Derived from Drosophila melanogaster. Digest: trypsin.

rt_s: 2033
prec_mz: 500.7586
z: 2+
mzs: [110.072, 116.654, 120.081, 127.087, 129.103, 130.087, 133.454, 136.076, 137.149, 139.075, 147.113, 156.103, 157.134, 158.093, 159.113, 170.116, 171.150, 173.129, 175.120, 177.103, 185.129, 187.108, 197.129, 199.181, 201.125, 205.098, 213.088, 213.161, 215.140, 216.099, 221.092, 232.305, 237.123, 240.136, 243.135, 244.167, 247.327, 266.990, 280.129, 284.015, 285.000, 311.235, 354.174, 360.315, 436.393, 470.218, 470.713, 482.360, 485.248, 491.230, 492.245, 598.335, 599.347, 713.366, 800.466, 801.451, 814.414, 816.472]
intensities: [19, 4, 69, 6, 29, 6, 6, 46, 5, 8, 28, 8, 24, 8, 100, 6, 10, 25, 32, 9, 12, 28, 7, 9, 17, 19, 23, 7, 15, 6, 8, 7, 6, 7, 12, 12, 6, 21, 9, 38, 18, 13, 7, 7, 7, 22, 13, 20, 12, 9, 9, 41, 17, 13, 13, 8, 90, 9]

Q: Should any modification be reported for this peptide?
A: No reportable modification.

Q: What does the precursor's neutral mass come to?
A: First m/z − 1.00728, then × 2: 999.503 Da.

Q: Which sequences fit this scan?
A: SVTDIFYR [confident, 98%]

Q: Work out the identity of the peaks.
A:
120.081 F immonium
136.076 Y immonium
158.093 y1-NH3
159.113 a2
173.129 internal VT-CO
175.120 y1
187.108 b2
201.125 internal VT
485.248 y3
492.245 precursor-NH3^2
598.335 y4
713.366 y5
814.414 y6

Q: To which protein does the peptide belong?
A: Eukaryotic translation initiation factor 5 (eIF5, Q9VXK6), residues 9 to 16.

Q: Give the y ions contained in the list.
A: y1, y3, y4, y5 and y6.

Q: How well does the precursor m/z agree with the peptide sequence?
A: The error is +0.1 ppm, given a calculated m/z of 500.7585.